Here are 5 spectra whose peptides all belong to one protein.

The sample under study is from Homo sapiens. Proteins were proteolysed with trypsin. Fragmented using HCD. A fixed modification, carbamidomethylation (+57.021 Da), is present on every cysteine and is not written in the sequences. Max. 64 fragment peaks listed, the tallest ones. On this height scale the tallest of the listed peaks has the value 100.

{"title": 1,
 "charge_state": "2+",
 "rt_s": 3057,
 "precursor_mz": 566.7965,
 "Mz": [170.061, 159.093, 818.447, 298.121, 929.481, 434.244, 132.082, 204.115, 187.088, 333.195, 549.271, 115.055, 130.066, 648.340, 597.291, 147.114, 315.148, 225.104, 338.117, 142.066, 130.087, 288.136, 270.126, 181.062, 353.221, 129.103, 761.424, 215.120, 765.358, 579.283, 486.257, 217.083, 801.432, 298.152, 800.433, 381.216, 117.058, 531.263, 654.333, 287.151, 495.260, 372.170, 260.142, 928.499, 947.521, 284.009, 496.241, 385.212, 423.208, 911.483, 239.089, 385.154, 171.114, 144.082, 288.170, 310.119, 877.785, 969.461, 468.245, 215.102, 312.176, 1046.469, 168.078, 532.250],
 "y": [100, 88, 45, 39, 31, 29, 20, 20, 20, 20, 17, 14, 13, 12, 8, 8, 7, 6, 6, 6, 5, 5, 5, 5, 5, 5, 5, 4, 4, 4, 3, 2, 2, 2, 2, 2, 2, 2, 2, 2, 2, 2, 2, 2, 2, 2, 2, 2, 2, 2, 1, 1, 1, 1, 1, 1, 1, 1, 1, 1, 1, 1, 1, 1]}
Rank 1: WQGLVDTWK
Confidence in the match: 99%
Fragment assignments: 129.103 y1-H2O+ | 130.087 y1-NH3+ | 147.114 y1+ | 159.093 immonium W | 171.114 GL internal | 215.102 VD internal | 217.083 DT internal | 260.142 TW-CO internal | 270.126 TW-H2O internal | 287.151 a2+ | 288.136 TW internal | 298.121 b2-NH3+ | 315.148 b2+ | 333.195 y2+ | 372.170 b3+ | 381.216 y6++ | 385.212 GLVD internal | 434.244 y3+ | 531.263 y4-H2O+ | 532.250 y4-NH3+ | 549.271 y4+ | 648.340 y5+ | 761.424 y6+ | 800.433 y7-H2O+ | 801.432 y7-H2O+ 13C | 818.447 y7+ | 928.499 y8-H2O+ | 929.481 y8-NH3+ | 969.461 b8-NH3+

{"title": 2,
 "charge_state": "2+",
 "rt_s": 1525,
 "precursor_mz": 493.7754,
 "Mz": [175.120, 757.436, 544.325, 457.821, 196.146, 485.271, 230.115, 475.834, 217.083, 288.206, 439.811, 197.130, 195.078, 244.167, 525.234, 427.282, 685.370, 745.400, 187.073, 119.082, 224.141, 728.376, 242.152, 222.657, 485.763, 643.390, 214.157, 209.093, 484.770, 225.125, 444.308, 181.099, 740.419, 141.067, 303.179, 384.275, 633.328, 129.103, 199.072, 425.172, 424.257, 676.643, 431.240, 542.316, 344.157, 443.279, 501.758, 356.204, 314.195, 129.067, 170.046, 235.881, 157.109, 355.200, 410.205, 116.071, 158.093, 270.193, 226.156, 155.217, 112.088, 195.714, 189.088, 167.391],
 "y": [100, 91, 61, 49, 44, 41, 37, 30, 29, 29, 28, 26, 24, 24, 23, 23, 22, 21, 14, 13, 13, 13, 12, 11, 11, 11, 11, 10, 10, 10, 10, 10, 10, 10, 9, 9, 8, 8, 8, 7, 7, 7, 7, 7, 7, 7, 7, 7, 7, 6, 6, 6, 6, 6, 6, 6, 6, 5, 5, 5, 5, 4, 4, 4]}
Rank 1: TQNVLQQR
Confidence in the match: 99%
Fragment assignments: 112.088 immonium R-NH3 | 157.109 y1-H2O+ | 158.093 y1-NH3+ | 175.120 y1+ | 230.115 b2+ | 303.179 y2+ | 344.157 b3+ | 431.240 y3+ | 484.770 parent-H2O++ | 485.271 parent-NH3++ | 544.325 y4+ | 643.390 y5+ | 740.419 y6-NH3+ | 757.436 y6+

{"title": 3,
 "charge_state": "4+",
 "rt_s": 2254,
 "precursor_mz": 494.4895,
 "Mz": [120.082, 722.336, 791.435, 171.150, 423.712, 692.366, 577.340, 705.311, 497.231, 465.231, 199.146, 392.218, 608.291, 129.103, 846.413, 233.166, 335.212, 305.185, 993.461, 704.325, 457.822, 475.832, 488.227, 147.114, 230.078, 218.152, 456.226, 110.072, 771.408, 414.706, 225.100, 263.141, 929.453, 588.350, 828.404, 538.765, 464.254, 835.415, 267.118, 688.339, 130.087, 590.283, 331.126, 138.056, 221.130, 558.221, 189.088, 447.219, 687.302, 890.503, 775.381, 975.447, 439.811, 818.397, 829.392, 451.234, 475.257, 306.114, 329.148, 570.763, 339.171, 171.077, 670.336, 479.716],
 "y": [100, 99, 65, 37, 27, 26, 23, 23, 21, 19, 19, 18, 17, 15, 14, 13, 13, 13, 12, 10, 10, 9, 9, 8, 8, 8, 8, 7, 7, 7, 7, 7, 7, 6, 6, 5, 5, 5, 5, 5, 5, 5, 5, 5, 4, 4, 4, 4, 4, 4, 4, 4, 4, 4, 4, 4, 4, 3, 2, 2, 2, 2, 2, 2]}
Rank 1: KSHSTFSAM(ox)FINDTSSAK
Confidence in the match: 99%
Fragment assignments: 110.072 immonium H | 120.082 immonium F | 129.103 y1-H2O+ | 130.087 y1-NH3+ | 147.114 y1+ | 171.077 ST-H2O internal | 189.088 ST internal | 218.152 y2+ | 225.100 SH internal | 230.078 ND internal | 305.185 y3+ | 306.114 SAM(ox) internal | 331.126 NDT internal | 392.218 y4+ | 414.706 b8-H2O++ | 423.712 b8++ | 475.257 y5-H2O+ | 488.227 b9-H2O++ | 497.231 b9++ | 570.763 b10++ | 590.283 y6-H2O+ | 608.291 y6+ | 670.336 b6-H2O+ | 688.339 b6+ | 704.325 y7-H2O+ | 705.311 y7-NH3+ | 722.336 y7+ | 775.381 b7+ | 818.397 y8-NH3+ | 828.404 b8-H2O+ | 829.392 b8-NH3+ | 835.415 y8+ | 846.413 b8+ | 929.453 b9-CH4SO+ | 975.447 b9-H2O+ | 993.461 b9+

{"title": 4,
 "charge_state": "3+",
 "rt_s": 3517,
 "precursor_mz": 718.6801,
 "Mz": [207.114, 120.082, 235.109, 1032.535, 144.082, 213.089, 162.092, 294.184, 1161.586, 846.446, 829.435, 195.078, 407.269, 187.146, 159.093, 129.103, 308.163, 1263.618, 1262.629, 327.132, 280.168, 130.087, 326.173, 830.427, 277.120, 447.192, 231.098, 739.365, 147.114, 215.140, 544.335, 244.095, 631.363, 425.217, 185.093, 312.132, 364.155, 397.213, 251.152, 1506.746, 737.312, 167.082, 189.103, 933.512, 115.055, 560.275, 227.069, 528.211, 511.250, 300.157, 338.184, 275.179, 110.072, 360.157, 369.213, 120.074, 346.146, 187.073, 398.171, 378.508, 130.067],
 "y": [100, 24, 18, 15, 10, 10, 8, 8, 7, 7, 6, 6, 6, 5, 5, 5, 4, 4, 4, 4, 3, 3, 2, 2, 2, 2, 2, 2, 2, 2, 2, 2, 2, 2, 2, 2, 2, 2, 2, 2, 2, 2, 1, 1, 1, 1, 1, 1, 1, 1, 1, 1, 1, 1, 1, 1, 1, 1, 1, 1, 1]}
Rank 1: SFETLADQTEWQSSHLFK
Confidence in the match: 99%
Fragment assignments: 110.072 immonium H | 120.082 immonium F | 129.103 y1-H2O+ | 130.087 y1-NH3+ | 147.114 y1+ | 159.093 immonium W | 187.073 AD internal | 187.146 TL-CO internal | 207.114 a2+ | 213.089 ET-H2O internal | 215.140 TL internal | 231.098 ET internal | 235.109 b2+ | 244.095 DQ internal | 251.152 HL internal | 277.120 FE internal | 294.184 y2+ | 300.157 LAD internal | 312.132 SSH internal | 338.184 SHL internal | 346.146 b3-H2O+ | 364.155 b3+ | 407.269 y3+ | 425.217 SSHL internal | 447.192 b4-H2O+ | 544.335 y4+ | 560.275 b5-H2O+ | 631.363 y5+ | 829.435 y7-NH3+ | 846.446 y7+ | 1032.535 y8+ | 1161.586 y9+ | 1262.629 y10+

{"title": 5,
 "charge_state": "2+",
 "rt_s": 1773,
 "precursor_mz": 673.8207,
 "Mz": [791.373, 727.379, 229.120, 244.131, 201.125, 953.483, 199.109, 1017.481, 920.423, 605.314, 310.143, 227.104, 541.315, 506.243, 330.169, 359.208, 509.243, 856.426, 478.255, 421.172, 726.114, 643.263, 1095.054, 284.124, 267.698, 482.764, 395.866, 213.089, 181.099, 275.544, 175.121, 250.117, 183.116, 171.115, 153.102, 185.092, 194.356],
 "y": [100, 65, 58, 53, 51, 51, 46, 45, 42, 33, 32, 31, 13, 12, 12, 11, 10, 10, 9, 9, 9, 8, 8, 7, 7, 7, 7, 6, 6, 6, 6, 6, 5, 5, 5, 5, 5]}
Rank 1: VETPEGEVM(ox)SPR
Confidence in the match: 99%
Fragment assignments: 171.115 TP-CO internal | 175.121 y1+ | 181.099 TP-H2O internal | 185.092 SP internal | 199.109 TP internal | 201.125 a2+ | 227.104 PE internal | 229.120 b2+ | 284.124 PEG internal | 330.169 b3+ | 359.208 y3+ | 506.243 y4+ | 509.243 y9++ | 541.315 y5-CH4SO+ | 605.314 y5+ | 727.379 y7-CH4SO+ | 791.373 y7+ | 856.426 y8-CH4SO+ | 920.423 y8+ | 953.483 y9-CH4SO+ | 1017.481 y9+

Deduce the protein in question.
Coiled-coil domain-containing protein 180 (CCDC180, Q9P1Z9).